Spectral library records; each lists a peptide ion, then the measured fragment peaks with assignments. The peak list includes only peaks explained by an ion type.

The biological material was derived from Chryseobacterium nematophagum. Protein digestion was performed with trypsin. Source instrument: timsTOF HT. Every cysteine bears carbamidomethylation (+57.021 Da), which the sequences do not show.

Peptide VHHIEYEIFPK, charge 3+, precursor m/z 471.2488
244.164 18 "y_2"
356.187 32 "b_3-H2O"
374.196 84 "b_3"
445.705 22 "b_7-H2O(2+)"
616.328 100 "b_5"
616.340 39 "y_5-NH3"
633.364 68 "y_5"
779.381 49 "b_6"
796.417 33 "y_6"
1021.510 16 "b_8"
1022.507 16 "b_8 M+1"
1038.548 30 "y_8"
Certainty: 85%

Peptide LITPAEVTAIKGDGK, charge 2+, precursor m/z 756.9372
227.176 2 "b_2"
270.146 1 "int. TPA"
328.222 8 "b_3"
376.183 4 "y_4"
395.226 1 "y_8(2+)"
397.205 2 "int. PAEV"
399.186 2 "int. TPAE"
486.260 2 "y_5-H2O"
498.258 3 "int. PAEVT"
504.277 15 "y_5"
544.808 2 "y_11(2+)"
569.295 5 "int. PAEVTA"
584.822 1 "y_12-NH3(2+)"
607.342 2 "b_6-H2O"
617.368 9 "y_6"
688.392 9 "y_7"
748.420 3 "precursor-NH3(2+)"
789.446 14 "y_8"
888.517 22 "y_9"
896.501 2 "b_9"
1017.560 12 "y_10"
1088.606 9 "y_11"
1185.647 23 "y_12"
1268.694 9 "y_13-H2O"
1286.704 100 "y_13"
1309.722 2 "b_13"
Certainty: 99%

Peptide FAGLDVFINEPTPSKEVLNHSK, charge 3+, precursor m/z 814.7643
276.134 8 "b_3"
286.138 3 "int. GLD"
361.222 10 "a_4"
389.218 4 "b_4"
456.250 2 "int. EVLN"
476.251 1 "a_5"
486.238 4 "b_5-H2O"
504.246 17 "b_5"
575.318 3 "a_6"
585.304 4 "b_6-H2O"
598.333 3 "y_5"
603.315 18 "b_6"
668.868 13 "y_12(2+)"
697.399 2 "y_6"
750.383 4 "b_7"
781.893 4 "y_14-NH3(2+)"
808.757 2 "precursor-H2O(3+)"
809.092 7 "precursor-NH3(3+)"
826.442 2 "y_7"
863.463 3 "b_8"
954.545 2 "y_8"
977.503 2 "b_9"
1018.527 2 "y_18-H2O(2+)"
1106.547 2 "b_10"
1138.623 7 "y_10"
1318.715 4 "y_12-H2O"
1336.723 6 "y_12"
1447.747 3 "y_13-H2O"
1465.769 8 "y_13"
1579.812 25 "y_14"
1675.872 4 "y_15-NH3"
1692.893 30 "y_15"
1839.964 81 "y_16"
1939.035 25 "y_17"
2054.061 82 "y_18"
2167.148 11 "y_19"
2207.137 14 "y_20-NH3"
2224.166 100 "y_20"
2278.172 3 "b_21-H2O"
2295.205 29 "y_21"
2296.166 4 "b_21"
2442.273 89 "precursor"
Certainty: 99%

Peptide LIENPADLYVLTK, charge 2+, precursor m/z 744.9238
227.176 2 "b_2"
356.217 8 "b_3"
357.176 4 "int. IEN"
361.245 3 "y_3"
398.165 3 "int. NPAD"
442.267 3 "a_4"
460.315 4 "y_4"
470.265 10 "b_4"
623.323 3 "y_11-NH3(2+)"
623.379 17 "y_5"
631.841 3 "y_11(2+)"
736.352 6 "b_7-NH3"
736.465 11 "y_6"
851.493 15 "y_7"
922.524 14 "y_8"
1001.565 2 "y_9-H2O"
1019.578 100 "y_9"
1133.618 33 "y_10"
1244.656 3 "y_11-H2O"
1245.623 3 "y_11-NH3"
1262.660 19 "y_11"
1488.829 26 "precursor"
Certainty: 99%